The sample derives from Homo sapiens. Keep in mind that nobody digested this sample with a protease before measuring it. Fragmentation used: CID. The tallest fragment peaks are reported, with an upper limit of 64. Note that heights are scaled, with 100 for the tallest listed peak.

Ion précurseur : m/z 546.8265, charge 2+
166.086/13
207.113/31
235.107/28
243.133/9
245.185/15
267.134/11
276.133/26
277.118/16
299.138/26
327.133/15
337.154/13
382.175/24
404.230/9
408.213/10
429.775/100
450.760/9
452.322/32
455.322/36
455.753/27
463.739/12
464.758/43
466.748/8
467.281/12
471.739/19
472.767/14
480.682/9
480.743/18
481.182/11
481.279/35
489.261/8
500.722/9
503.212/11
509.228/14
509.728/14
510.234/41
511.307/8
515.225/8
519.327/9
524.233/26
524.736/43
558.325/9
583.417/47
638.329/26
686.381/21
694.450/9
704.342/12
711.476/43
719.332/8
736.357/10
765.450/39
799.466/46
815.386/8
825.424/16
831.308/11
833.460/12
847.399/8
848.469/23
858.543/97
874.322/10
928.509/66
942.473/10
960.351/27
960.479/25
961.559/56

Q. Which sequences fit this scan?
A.
1) AYFQKPLLL - almost certain

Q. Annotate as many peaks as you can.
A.
y2 245.19
y4 455.32
y5 583.42
y6 711.48
y7 858.54
y7(2+) 429.78
y8(2+) 511.31
b2 235.11
b3 382.18
b4 510.23
b5 638.33
b7 848.47
b8(2+) 481.28
y6-NH3 694.45
b8-NH3(2+) 472.77
a2 207.11
internal-FQ 276.13
internal-FQK 404.23
internal-KPLL 452.32

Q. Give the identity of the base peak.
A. The ion at m/z 429.775 is y7(2+), corresponding to the last 7 residues (FQKPLLL), charge 2+.

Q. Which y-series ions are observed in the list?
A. y2, y4, y5, y6, y7 and y8.

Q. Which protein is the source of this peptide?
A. Alanine--glyoxylate aminotransferase 2, mitochondrial (AGXT2, Q9BYV1), residues 80 to 88.